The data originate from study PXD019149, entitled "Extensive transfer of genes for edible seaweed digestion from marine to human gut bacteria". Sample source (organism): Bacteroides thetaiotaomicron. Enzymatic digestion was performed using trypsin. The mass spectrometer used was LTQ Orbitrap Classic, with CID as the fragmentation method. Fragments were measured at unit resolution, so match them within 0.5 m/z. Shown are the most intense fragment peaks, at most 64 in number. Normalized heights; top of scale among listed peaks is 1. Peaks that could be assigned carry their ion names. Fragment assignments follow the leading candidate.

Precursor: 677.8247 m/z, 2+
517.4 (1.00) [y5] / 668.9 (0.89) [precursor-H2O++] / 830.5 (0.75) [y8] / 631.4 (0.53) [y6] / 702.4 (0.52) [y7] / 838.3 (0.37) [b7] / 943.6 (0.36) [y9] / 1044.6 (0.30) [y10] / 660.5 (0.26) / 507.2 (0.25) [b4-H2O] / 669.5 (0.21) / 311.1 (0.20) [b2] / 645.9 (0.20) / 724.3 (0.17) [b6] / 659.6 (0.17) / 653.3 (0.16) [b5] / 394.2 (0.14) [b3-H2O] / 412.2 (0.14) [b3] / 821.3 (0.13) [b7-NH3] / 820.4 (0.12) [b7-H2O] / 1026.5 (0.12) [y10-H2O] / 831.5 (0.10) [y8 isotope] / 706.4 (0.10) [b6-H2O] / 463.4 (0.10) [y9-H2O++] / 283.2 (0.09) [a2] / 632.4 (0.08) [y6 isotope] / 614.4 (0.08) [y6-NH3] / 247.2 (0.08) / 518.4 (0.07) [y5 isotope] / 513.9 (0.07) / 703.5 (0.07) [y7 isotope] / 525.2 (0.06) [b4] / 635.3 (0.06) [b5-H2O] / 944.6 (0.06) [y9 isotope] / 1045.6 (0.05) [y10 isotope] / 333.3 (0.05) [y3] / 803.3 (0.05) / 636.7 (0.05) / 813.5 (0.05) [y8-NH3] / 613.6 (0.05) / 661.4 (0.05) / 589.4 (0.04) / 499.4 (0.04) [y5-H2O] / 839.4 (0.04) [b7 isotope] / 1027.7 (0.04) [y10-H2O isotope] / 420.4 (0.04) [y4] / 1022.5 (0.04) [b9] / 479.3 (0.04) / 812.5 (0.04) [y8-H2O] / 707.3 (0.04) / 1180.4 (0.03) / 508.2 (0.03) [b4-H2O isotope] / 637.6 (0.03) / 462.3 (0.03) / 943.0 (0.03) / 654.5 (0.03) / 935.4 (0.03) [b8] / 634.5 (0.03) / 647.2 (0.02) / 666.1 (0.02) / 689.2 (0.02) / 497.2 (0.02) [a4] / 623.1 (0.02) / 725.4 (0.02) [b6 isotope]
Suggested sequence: M(ox)YTIQANPSGTR
How sure: 0.99
Mods: oxidation on M1 | Precursor error: +0.1 ppm | Source protein: Uncharacterized protein (BatF92_15120, A0A0P0FN95) | Protein's organism: Bacteroides thetaiotaomicron | Measured neutral mass: 1353.635 Da | Residues the ladder does not order: M1-Y2, G10-R12